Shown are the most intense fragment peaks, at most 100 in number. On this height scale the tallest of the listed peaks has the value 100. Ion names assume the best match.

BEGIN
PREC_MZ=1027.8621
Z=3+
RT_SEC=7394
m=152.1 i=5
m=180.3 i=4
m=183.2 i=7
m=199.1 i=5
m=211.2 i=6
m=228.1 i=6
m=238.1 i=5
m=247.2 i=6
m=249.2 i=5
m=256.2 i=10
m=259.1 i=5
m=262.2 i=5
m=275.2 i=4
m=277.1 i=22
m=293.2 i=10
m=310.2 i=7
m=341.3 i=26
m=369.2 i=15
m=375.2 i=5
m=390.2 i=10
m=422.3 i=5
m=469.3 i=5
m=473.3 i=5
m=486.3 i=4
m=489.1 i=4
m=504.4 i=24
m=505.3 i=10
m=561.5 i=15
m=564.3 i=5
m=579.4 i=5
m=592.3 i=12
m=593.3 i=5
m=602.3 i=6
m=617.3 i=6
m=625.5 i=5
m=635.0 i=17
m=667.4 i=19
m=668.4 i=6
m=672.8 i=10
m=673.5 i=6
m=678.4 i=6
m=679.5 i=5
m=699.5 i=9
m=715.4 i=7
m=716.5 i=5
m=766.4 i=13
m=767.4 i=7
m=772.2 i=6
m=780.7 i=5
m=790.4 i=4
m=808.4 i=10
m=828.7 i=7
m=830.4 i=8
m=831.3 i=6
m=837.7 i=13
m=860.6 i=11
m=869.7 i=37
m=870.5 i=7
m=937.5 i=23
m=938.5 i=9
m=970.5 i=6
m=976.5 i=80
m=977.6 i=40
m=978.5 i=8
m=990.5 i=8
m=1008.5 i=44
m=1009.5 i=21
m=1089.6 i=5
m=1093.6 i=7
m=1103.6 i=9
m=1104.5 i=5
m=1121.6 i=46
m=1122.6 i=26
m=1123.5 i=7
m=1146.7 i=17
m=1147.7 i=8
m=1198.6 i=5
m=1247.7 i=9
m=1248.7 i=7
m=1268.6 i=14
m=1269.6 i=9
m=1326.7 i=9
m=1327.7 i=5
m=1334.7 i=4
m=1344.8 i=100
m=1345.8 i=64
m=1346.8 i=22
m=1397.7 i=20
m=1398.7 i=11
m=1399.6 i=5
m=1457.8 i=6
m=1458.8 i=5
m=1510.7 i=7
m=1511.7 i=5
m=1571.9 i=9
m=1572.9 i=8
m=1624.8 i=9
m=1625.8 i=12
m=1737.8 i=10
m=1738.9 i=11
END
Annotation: 262.2: y2 +DK, 375.2: y3 +L, 504.4: y4 +E, 667.4: y5 +Y, 766.4: y6 +V, 976.5: y8 +PI, 1089.6: y9 +I, 1146.7: y10 +G, 1247.7: y11 +T, 1344.8: y12 +P, 672.8: y12++, 1457.8: y13 +L, 1571.9: y14 +N, 293.2: b2 +(ac)-HL, 422.3: b3 +E, 592.3: b5 +GL, 808.4: b7 +SE, 937.5: b8 +E, 469.3: b8++, 1008.5: b9 +A, 1121.6: b10 +I, 561.5: b10++, 1268.6: b11 +M(ox), 635.0: b11++, 1397.7: b12 +E, 699.5: b12++, 1510.7: b13 +L, 1624.8: b14 +N, 1737.8: b15 +L, 869.7: b15++, 486.3: y4-H2O, 1326.7: y12-H2O, 275.2: b2-H2O, 790.4: b7-H2O, 990.5: b9-H2O, 1103.6: b10-H2O, 860.6: b15-H2O++, 152.1: a1, 564.3: a5, 505.3: y4 isotope, 593.3: b5 isotope, 668.4: y5 isotope, 767.4: y6 isotope, 938.5: b8 isotope, 977.6: y8 isotope, 1009.5: b9 isotope, 1104.5: b10-H2O isotope, 1122.6: b10 isotope, 1147.7: y10 isotope, 1248.7: y11 isotope, 1269.6: b11 isotope, 1345.8: y12 isotope, 1398.7: b12 isotope, 1458.8: y13 isotope, 1511.7: b13 isotope, 1572.9: y14 isotope, 1738.9: b15 isotope
Best hit: (ac)-HLEGLSEEAIM(ox)ELNLPTGIPIVYELDK (0.65) / other (0.35)
Measured neutral mass: 3080.564 Da

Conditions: Species listed for the study: Homo sapiens and Mus musculus. The sample: extract: in-gel tryptic digest. The digestion used trypsin. The measurements used Orbitrap Fusion Lumos as the mass spectrometer and HCD for fragmentation. The fragment scans are low resolution (about ±0.5 m/z).